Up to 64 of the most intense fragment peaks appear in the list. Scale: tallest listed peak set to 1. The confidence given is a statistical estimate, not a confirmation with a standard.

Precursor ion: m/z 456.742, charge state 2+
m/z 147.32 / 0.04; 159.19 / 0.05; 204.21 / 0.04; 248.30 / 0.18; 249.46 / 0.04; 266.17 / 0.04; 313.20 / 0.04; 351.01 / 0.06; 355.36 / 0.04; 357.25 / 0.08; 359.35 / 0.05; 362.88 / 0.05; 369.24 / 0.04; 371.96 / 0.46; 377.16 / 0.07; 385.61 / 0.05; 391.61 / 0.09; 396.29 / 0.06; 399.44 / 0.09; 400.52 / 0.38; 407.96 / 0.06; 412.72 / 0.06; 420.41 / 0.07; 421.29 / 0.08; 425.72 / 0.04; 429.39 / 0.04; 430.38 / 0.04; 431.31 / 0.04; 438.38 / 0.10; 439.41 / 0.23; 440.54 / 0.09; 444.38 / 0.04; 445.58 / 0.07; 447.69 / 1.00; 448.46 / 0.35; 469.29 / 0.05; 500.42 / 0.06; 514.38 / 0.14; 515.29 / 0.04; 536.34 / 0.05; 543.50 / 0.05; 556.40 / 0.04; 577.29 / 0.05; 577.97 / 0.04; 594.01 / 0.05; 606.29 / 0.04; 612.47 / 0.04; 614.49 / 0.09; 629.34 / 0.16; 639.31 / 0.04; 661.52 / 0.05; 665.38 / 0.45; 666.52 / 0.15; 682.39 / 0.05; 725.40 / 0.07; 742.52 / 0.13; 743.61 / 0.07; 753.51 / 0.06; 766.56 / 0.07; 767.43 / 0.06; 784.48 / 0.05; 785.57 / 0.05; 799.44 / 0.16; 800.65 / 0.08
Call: LGLDHETK
Est. probability: 99%
Chemical formula: C39H65N11O14 | Calculated mass: 911.4712 Da | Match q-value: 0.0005
Fragment ions:
m/z 147.32 / 0.04 <y1>; 159.19 / 0.05 <none>; 204.21 / 0.04 <none>; 248.30 / 0.18 <y2>; 249.46 / 0.04 <none>; 266.17 / 0.04 <none>; 313.20 / 0.04 <none>; 351.01 / 0.06 <none>; 355.36 / 0.04 <none>; 357.25 / 0.08 <none>; 359.35 / 0.05 <y3-H2O>; 362.88 / 0.05 <none>; 369.24 / 0.04 <none>; 371.96 / 0.46 <y6^2+>; 377.16 / 0.07 <y3>; 385.61 / 0.05 <none>; 391.61 / 0.09 <none>; 396.29 / 0.06 <none>; 399.44 / 0.09 <b4>; 400.52 / 0.38 <y7^2+>; 407.96 / 0.06 <none>; 412.72 / 0.06 <none>; 420.41 / 0.07 <none>; 421.29 / 0.08 <none>; 425.72 / 0.04 <none>; 429.39 / 0.04 <none>; 430.38 / 0.04 <none>; 431.31 / 0.04 <none>; 438.38 / 0.10 <none>; 439.41 / 0.23 <none>; 440.54 / 0.09 <none>; 444.38 / 0.04 <none>; 445.58 / 0.07 <none>; 447.69 / 1.00 <p-H2O^2+>; 448.46 / 0.35 <none>; 469.29 / 0.05 <none>; 500.42 / 0.06 <none>; 514.38 / 0.14 <y4>; 515.29 / 0.04 <y4 M+1>; 536.34 / 0.05 <b5>; 543.50 / 0.05 <none>; 556.40 / 0.04 <none>; 577.29 / 0.05 <none>; 577.97 / 0.04 <none>; 594.01 / 0.05 <none>; 606.29 / 0.04 <none>; 612.47 / 0.04 <none>; 614.49 / 0.09 <none>; 629.34 / 0.16 <y5>; 639.31 / 0.04 <none>; 661.52 / 0.05 <none>; 665.38 / 0.45 <b6>; 666.52 / 0.15 <b6 M+1>; 682.39 / 0.05 <none>; 725.40 / 0.07 <none>; 742.52 / 0.13 <y6>; 743.61 / 0.07 <y6 M+1>; 753.51 / 0.06 <none>; 766.56 / 0.07 <b7>; 767.43 / 0.06 <none>; 784.48 / 0.05 <none>; 785.57 / 0.05 <none>; 799.44 / 0.16 <y7>; 800.65 / 0.08 <none>

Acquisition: Species in the dataset: Bathymodiolus thermophilus and Bathymodiolus azoricus. Recorded for this sample: material: gill tissue. Protein cleavage by trypsin. MS2 resolution: low (0.5 m/z tolerance).